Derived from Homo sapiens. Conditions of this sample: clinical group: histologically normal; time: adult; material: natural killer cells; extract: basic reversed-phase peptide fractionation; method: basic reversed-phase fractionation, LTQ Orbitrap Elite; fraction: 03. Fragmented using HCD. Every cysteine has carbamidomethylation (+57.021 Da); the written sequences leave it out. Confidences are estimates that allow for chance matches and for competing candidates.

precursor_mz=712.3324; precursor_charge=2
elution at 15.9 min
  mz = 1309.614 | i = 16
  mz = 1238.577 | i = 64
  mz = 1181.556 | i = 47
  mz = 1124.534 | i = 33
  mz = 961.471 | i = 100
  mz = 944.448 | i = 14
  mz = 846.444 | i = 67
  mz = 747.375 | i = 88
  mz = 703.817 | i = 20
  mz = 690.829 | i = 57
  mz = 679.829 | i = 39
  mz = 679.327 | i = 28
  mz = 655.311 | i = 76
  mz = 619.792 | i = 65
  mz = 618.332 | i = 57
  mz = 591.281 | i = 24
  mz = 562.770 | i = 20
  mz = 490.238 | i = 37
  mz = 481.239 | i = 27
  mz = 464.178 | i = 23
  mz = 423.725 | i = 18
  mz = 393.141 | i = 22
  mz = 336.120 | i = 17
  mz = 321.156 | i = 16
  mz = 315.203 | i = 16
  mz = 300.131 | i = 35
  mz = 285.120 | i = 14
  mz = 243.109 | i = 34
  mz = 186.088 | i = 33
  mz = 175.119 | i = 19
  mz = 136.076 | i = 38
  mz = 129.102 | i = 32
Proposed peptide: [Carbamyl]-AAGGYDVEKNNSR
ID confidence: 99%
PTMs: carbamylation on the N-terminus | Elemental formula: C57H90N20O23 | Calculated mass: 1422.6488 Da | Mass error: +1.0 ppm | Species: Homo sapiens | Neutral mass: 1422.650 Da
Identified fragments: y(1) (175.119); y(4) (490.238); y(5) (618.332); y(6) (747.375); y(7) (846.444); y(7)(2+) (423.725); y(8) (961.471); y(8)(2+) (481.239); y(9) (1124.534); y(9)(2+) (562.770); y(10) (1181.556); y(10)(2+) (591.281); y(11) (1238.577); y(11)(2+) (619.792); y(12) (1309.614); y(12)(2+) (655.311); b(2) (186.088); b(3) (243.109); b(4) (300.131); y(8)-17 (944.448); prec-17(2+) (703.817); int. GYD (336.120); int. GGYD (393.141); imm(Y) (136.076)